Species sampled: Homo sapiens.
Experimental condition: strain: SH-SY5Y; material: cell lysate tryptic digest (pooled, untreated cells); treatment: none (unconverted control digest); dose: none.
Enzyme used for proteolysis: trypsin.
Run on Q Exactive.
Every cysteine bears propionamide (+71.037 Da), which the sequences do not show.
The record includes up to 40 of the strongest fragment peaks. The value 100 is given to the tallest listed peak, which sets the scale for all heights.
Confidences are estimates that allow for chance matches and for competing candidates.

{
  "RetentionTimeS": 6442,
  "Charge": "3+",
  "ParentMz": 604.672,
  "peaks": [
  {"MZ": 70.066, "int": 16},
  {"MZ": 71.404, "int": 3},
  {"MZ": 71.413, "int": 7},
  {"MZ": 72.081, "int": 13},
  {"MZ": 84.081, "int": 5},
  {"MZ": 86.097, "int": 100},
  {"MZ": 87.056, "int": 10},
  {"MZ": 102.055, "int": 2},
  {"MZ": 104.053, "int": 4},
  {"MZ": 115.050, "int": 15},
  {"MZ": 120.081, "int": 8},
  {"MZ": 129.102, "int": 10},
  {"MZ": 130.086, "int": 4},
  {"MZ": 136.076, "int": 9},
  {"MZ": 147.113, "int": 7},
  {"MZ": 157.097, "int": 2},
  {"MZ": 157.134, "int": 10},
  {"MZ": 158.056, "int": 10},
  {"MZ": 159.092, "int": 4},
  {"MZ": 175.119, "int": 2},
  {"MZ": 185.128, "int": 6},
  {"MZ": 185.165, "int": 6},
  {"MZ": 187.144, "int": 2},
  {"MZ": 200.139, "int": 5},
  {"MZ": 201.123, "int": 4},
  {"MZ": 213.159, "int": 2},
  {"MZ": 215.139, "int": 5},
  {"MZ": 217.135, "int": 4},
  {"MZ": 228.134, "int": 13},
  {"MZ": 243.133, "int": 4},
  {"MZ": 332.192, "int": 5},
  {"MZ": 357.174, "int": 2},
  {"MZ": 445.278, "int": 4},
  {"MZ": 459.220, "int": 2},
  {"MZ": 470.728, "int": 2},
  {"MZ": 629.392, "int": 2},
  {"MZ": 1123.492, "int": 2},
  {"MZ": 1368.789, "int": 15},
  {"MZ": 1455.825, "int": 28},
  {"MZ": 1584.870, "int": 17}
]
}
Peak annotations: 147.113 = y1 +K, 332.192 = y4 +GGA, 445.278 = y5 +L, 629.392 = y7 +AI, 1368.789 = y13, 1455.825 = y14 +S, 1584.870 = y15 +E, 115.050 = b1 +[Carbamyl]-A, 228.134 = b2 +L, 357.174 = b3 +E, 129.102 = y1-H2O, 130.086 = y1-NH3, 201.123 = y2-NH3, 87.056 = a1, 200.139 = a2, 157.134 = int LA-CO, 185.128 = int LA, 215.139 = int LE-CO, 243.133 = int LE, 70.066 = immonium P, 84.081 = immonium K-NH3, 86.097 = immonium L/I, 102.055 = immonium E, 120.081 = immonium F
Top hit: [Carbamyl]-ALESPERPFLAILGGAK
Confidence: 85%
Elemental formula: C82H134N22O24
Share of listed intensity explained: 80%
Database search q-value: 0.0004
Residues whose order the peaks leave open: P5-L10, A11-I12, G14-A16